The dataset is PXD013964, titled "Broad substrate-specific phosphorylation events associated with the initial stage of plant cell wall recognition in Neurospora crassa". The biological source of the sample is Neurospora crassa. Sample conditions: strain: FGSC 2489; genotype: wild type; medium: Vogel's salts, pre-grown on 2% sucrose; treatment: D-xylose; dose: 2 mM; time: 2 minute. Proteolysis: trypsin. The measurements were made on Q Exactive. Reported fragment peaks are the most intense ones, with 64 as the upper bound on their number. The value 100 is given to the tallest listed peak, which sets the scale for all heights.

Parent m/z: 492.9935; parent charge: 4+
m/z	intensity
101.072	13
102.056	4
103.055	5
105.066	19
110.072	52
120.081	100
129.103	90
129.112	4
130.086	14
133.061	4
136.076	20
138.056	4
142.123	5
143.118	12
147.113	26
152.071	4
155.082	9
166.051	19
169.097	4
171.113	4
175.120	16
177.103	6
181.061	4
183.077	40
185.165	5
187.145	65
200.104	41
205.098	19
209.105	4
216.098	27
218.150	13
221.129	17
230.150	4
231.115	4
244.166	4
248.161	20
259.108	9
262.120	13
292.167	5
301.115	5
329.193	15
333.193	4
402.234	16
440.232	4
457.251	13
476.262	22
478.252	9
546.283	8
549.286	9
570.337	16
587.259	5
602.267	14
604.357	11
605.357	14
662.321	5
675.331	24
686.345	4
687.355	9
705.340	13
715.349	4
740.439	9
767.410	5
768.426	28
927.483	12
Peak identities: 101.072 [imm. Q], 102.056 [imm. E], 110.072 [imm. H], 120.081 [imm. F], 129.103 [y1-H2O], 130.086 [y1-NH3], 147.113 [y1], 183.077 [b2-NH3], 200.104 [b2], 230.150 [y2-H2O], 231.115 [y4-NH3(2+)], 248.161 [y2], 262.120 [int(FGG)], 478.252 [y4], 549.286 [y5], 686.345 [y6], 705.340 [y14(2+)], 927.483 [y9]
Suggested sequence: AQFGGVSGNSHGLAHATETK (90%)
Mods: none
Intensity explained: 47%
Backbone bonds with an ion: 8 of 19
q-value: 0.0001
Protein: Ubiquitin carboxyl-terminal hydrolase (NCU05777, Q7S5R6)
Residues: 198-217
Organism: Neurospora crassa
Observed mass: 1967.945 Da